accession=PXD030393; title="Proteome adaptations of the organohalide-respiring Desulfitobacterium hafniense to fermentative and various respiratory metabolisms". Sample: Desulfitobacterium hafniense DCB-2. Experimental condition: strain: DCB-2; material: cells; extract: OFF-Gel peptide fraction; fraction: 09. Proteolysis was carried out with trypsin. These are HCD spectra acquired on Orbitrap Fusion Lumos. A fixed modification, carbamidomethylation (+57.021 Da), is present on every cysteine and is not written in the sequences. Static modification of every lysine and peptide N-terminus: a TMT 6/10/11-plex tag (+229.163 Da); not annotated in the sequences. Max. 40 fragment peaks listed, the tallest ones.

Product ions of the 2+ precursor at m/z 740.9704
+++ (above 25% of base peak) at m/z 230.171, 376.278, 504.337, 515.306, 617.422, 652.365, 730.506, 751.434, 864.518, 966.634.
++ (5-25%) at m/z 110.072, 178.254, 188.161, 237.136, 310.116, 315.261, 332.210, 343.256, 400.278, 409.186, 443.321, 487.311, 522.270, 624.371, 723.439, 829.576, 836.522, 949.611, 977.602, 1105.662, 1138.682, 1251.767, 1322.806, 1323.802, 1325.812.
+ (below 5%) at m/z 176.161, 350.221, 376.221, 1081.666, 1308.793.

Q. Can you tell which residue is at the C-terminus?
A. K (lysine).

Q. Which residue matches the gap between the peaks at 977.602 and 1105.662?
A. Measured gap 128.060 versus residue mass 128.059: a match to glutamine (Q).

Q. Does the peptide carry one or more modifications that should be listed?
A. No modification to report.

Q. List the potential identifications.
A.
- IGDHVLIQK, probability 0.99

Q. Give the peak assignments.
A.
376.278 → y1
504.337 → y2
617.422 → y3
730.506 → y4
829.576 → y5
966.634 → y6
1081.666 → y7
1138.682 → y8
343.256 → b1
400.278 → b2
515.306 → b3
652.365 → b4
751.434 → b5
376.221 → b5 2+
864.518 → b6
977.602 → b7
1105.662 → b8
949.611 → y6-NH3
315.261 → a1
487.311 → a3
624.371 → a4
723.439 → a5
836.522 → a6
237.136 → int HV
310.116 → int GDH
350.221 → int HVL
409.186 → int GDHV
110.072 → Imm-H
230.171 → intact tag

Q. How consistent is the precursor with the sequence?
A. Computed m/z 740.9662, giving +5.6 ppm error.